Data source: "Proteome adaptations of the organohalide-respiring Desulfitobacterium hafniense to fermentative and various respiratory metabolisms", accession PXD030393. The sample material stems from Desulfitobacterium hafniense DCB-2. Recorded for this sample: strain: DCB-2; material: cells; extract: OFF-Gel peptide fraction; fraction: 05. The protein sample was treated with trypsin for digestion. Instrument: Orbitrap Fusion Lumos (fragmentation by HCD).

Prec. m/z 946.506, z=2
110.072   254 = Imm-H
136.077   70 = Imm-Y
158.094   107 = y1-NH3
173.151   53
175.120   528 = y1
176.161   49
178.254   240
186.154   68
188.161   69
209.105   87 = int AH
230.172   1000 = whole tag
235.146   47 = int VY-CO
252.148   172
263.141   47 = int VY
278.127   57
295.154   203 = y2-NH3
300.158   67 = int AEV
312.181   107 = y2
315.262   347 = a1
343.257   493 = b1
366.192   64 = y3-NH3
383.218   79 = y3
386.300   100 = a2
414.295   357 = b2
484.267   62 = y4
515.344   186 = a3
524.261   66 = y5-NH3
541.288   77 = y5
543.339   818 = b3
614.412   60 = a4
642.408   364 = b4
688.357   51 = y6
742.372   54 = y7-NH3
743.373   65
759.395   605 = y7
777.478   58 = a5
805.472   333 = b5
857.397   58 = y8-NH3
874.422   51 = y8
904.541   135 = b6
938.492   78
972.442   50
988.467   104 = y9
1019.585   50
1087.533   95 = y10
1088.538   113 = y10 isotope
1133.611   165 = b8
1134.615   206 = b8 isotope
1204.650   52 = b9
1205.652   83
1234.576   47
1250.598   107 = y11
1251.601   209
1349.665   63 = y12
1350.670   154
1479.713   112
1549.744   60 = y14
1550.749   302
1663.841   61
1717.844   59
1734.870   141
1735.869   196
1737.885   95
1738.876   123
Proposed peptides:
  [TMT6plex]-LAEVYVNDAFGTAHR | 99%
Monoisotopic mass: 1890.9791 Da
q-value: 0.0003
Protein match: Phosphoglycerate kinase (pgk, B8FXW2)
Protein positions: 139-153
Species: Desulfitobacterium hafniense
Neutral mass: 1890.997 Da